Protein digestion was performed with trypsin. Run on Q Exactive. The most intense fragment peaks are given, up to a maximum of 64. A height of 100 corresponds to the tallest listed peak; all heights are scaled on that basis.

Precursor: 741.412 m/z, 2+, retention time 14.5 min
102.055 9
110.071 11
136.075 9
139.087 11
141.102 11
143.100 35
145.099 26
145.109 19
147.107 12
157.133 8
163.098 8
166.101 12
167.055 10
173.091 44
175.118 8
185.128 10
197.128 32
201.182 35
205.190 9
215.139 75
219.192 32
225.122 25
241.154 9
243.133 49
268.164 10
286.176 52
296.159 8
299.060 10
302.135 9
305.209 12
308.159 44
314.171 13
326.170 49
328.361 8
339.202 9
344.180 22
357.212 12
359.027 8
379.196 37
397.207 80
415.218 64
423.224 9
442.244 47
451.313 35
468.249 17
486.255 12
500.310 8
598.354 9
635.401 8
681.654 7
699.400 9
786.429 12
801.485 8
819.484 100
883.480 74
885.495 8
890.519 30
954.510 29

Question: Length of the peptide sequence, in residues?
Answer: Residue count: 11.

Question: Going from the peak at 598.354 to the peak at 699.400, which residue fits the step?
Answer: The peaks are 101.046 apart, matching threonine (T) with residue mass 101.048.

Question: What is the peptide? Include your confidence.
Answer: {"EITALAPSTM(ox)K(itraq8)": "99%"}

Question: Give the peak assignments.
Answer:
mz,ion
451.31,y1
598.35,y2
699.40,y3
786.43,y4
883.48,y5
442.24,y5^2+
954.51,y6
243.13,b2
344.18,b3
415.22,b4
635.40,y3-CH4SO
819.48,y5-CH4SO
890.52,y6-CH4SO
225.12,b2-H2O
326.17,b3-H2O
397.21,b4-H2O
102.06,a1
215.14,a2
157.13,int AL-CO
173.09,int TA
185.13,int AL
268.16,int ITA-H2O
286.18,int ITA
357.21,int TALA
305.21,whole tag

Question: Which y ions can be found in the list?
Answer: y1, y2, y3, y4, y5 and y6.

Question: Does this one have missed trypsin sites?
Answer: Missed sites: 0.